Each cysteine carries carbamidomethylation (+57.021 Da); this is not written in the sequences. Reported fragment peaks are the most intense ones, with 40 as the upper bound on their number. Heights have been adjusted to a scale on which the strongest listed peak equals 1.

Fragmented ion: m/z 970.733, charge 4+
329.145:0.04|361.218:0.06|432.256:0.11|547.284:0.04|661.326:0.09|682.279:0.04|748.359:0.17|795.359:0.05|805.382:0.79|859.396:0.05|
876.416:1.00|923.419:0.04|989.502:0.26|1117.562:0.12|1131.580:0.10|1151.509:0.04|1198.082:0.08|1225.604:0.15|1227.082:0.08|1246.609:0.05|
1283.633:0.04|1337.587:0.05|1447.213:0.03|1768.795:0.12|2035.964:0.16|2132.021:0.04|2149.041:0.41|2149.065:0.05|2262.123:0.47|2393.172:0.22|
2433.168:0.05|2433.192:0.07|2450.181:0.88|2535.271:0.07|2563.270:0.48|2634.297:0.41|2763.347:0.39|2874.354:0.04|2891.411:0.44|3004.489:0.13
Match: SQAEEHLQNNWTSSRPGLLLMGLAEQIAGSNDASVR
Probability correct: 0.99
Mods: none | Calculated monoisotopic mass: 3878.8970 Da | Explained intensity: 94% | Bonds covered: 22 of 35 | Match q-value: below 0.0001 | Source protein: Importin N-terminal domain-containing protein (SMACR_03526, A0A8S9A677) | Location: 28-63 | Species: Sordaria macrospora | Neutral mass: 3878.903 Da
Annotation:
876.416  y9
2450.181  b22
805.382  y8
2563.270  b23
2262.123  b20
2891.411  b26
2149.041  b19
2634.297  b24
2763.347  b25
989.502  y10
2393.172  b21
748.359  y7
2035.964  b18
1225.604  b22++
3004.489  b27
1117.562  y11
1768.795  b15
432.256  y4
661.326  y6
2535.271  a23
361.218  y3
795.359  b7
1337.587  b11
2433.168  b22-NH3
1246.609  y12
859.396  y9-NH3
329.145  internal QAE
923.419  b8
2874.354  b26-NH3
2132.021  b19-NH3
547.284  y5
1151.509  b10
682.279  b6

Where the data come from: The sample was obtained from Sordaria macrospora. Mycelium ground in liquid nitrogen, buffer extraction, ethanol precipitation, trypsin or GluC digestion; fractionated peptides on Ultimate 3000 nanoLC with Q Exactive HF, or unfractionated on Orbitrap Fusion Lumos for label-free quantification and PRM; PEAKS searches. Sample details: strain: R19027 (wild type); genotype: wild type; genome: PRJNA391581; material: mycelium; time: 7 days; medium: BMM liquid medium; method: trypsin digestion, pH 8. Digestion was done with trypsin.